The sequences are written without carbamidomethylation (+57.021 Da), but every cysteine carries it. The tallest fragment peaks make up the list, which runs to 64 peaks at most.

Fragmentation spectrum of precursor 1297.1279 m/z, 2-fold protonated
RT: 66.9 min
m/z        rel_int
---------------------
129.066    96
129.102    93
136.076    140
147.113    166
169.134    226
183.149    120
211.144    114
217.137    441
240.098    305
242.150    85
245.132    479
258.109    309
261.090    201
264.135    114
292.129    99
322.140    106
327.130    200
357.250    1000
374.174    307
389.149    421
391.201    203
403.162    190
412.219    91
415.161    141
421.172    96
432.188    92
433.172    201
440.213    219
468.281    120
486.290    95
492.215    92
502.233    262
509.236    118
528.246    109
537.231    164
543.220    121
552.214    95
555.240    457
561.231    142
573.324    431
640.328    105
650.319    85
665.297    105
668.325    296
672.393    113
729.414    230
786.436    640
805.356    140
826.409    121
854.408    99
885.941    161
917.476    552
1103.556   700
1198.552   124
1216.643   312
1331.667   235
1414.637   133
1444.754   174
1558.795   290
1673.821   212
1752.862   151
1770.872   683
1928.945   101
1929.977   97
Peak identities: y1-H2O = 129.102, imm(Y) = 136.076, y1 = 147.113, int(PL-CO) = 183.149, int(PL) = 211.144, a2 = 217.137, int(EQ-H2O) = 240.098, b2 = 245.132, int(EQ) = 258.109, int(ME) = 261.090, int(QY-CO) = 264.135, int(QY) = 292.129, int(YGT) = 322.140, int(PN[Deamidated]N) = 327.130, y3 = 357.250, b3 = 374.174, int(MEQ) = 389.149, int(EQY-H2O) = 403.162, int(EQY) = 421.172, int(PN[Deamidated]NI) = 440.213, y4-H2O = 468.281, y4 = 486.290, b4 = 502.233, int(MEQY) = 552.214, int(PN[Deamidated]NID) = 555.240, y5 = 573.324, b5 = 665.297, int(PN[Deamidated]NIDI) = 668.325, y6 = 672.393, y7 = 729.414, y8 = 786.436, b7-H2O = 805.356, y16^2 = 885.941, y9 = 917.476, y10 = 1103.556, y11 = 1216.643, y12 = 1331.667, y13 = 1444.754, y14 = 1558.795, y15 = 1673.821, y16-H2O = 1752.862, y16 = 1770.872, y18 = 1928.945
Putative peptide: LMEQYGTPN[Deamidated]NIDIWMGGVSEPLK 85%
Mods: deamidation on N9
Formula: C115H177N27O37S2
Monoisotopic mass: 2592.2240 Da
Explained intensity: 82%
Bonds covered: 19 of 22
Protein's organism: Homo sapiens
Order not fixed by the main ion series: L1-M2, G6-T7, P21-L22

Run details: The biological material was derived from Homo sapiens. Recorded for this sample: clinical group: histologically normal; time: adult; material: monocytes; extract: basic reversed-phase peptide fractionation; method: basic reversed-phase fractionation, LTQ Orbitrap Elite; fraction: 23. Enzyme: trypsin. Fragmentation was carried out by HCD.